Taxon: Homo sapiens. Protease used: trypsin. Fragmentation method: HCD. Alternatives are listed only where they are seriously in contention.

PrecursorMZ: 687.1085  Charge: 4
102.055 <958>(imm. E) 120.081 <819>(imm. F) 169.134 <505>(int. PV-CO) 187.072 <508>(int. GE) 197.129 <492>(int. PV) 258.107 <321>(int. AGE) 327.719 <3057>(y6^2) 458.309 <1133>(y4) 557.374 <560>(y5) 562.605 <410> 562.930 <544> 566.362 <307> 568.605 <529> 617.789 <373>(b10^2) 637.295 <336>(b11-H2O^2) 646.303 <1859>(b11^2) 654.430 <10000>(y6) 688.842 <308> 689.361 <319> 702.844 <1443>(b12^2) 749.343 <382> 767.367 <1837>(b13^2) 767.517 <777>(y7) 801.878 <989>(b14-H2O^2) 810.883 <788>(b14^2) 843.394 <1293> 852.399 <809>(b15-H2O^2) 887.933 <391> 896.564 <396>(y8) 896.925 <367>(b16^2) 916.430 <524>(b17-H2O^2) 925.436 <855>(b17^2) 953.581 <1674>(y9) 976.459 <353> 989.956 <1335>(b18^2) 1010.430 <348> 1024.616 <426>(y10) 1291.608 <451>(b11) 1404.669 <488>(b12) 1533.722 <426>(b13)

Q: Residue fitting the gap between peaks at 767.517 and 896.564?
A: The gap is 129.047, which matches glutamate (E), residue mass 129.043.

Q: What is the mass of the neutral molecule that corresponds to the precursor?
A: From (m/z − 1.00728) × 4 we get 2744.405 Da.

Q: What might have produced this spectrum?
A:
1. [Acetyl]-KTFSHELSDFGLESTAGEIPVVAIR (almost certain)

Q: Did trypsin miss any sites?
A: 1 missed, following K1.

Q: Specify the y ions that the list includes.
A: y4, y5, y6, y7, y8, y9 and y10.

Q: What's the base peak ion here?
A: m/z 654.430: y6, the last 6 residues (PVVAIR), charge 1+.